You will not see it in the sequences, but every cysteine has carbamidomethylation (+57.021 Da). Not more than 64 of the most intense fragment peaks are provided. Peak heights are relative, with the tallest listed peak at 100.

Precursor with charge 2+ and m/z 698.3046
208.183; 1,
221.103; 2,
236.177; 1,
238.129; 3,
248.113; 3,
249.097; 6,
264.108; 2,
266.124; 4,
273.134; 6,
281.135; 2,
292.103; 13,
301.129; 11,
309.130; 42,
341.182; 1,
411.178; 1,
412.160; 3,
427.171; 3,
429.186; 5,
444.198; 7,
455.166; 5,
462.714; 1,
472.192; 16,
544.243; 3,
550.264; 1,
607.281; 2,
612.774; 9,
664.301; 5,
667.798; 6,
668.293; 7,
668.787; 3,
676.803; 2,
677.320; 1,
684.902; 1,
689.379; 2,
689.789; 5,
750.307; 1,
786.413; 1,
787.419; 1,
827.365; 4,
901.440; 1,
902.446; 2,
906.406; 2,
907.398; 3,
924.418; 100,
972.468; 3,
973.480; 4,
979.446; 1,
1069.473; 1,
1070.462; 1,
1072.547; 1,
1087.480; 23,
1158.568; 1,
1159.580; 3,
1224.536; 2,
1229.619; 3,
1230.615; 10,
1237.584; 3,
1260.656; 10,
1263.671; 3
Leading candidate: [+43.0058]-QHYPYGGPYDR [very high, 99%]
Monoisotopic mass: 1394.6004 Da; Precursor error: -4.1 ppm; Intensity explained: 71%
Assignments: 273.13 [internal HY-CO]; 281.14 [a2]; 292.10 [b2-NH3]; 301.13 [internal HY]; 309.13 [b2]; 444.20 [a3]; 455.17 [b3-NH3]; 462.71 [y8 2+]; 472.19 [b3]; 544.24 [y9 2+]; 550.26 [y4]; 607.28 [y5]; 612.77 [y10 2+]; 664.30 [y6]; 689.79 [parent-NH3 2+]; 827.37 [y7]; 906.41 [y8-H2O]; 907.40 [y8-NH3]; 924.42 [y8]; 1069.47 [y9-H2O]; 1070.46 [y9-NH3]; 1087.48 [y9]; 1224.54 [y10]

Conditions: The analysed material came from Homo sapiens. The sample: strain: BT-474; material: cultured breast cancer cells; extract: full proteome, hydrophilic strong anion exchange fractionation; fraction: 20. Peptides were produced with trypsin as the protease. Fragmentation mode: HCD.